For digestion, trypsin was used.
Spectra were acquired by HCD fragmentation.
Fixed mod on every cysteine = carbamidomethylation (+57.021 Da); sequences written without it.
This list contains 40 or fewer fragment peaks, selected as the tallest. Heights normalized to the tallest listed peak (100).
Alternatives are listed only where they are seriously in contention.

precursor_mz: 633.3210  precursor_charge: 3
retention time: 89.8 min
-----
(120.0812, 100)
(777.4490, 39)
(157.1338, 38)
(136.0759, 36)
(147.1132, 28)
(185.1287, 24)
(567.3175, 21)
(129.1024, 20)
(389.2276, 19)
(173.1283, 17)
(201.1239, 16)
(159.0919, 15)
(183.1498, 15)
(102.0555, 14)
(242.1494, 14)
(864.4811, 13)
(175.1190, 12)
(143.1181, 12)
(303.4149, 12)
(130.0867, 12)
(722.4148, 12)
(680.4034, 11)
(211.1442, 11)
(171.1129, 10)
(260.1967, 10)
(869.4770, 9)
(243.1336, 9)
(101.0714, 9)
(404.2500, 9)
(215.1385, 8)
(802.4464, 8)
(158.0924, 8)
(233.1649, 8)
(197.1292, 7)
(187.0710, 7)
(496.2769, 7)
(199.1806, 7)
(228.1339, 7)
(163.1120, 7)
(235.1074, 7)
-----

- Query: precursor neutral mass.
  A neutral mass of 1896.941 Da follows from (m/z − 1.00728) × 3.

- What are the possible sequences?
  ALESLEEDFSPLYGSLK
Probability correct: 0.99

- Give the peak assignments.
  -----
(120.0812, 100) immonium F
(777.4490, 39) y7
(157.1338, 38) a2
(136.0759, 36) immonium Y
(147.1132, 28) y1
(185.1287, 24) b2
(567.3175, 21) y5
(129.1024, 20) y1-H2O
(389.2276, 19) y7++
(173.1283, 17) internal-SL-CO
(201.1239, 16) internal-SL
(159.0919, 15) ?
(183.1498, 15) internal-PL-CO
(102.0555, 14) immonium E
(242.1494, 14) ?
(864.4811, 13) y8
(175.1190, 12) ?
(143.1181, 12) ?
(303.4149, 12) ?
(130.0867, 12) y1-NH3
(722.4148, 12) ?
(680.4034, 11) y6
(211.1442, 11) internal-PL
(171.1129, 10) ?
(260.1967, 10) y2
(869.4770, 9) ?
(243.1336, 9) internal-LE
(101.0714, 9) ?
(404.2500, 9) y4
(215.1385, 8) internal-LE-CO
(802.4464, 8) ?
(158.0924, 8) ?
(233.1649, 8) ?
(197.1292, 7) ?
(187.0710, 7) ?
(496.2769, 7) b5-H2O
(199.1806, 7) ?
(228.1339, 7) ?
(163.1120, 7) ?
(235.1074, 7) internal-FS
-----

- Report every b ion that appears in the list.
  b2.

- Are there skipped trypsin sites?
  Count: 0.

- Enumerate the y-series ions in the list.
  y1, y2, y4, y5, y6, y7 and y8.

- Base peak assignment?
  That's immonium F at m/z 120.0812, in other words the immonium ion of phenylalanine.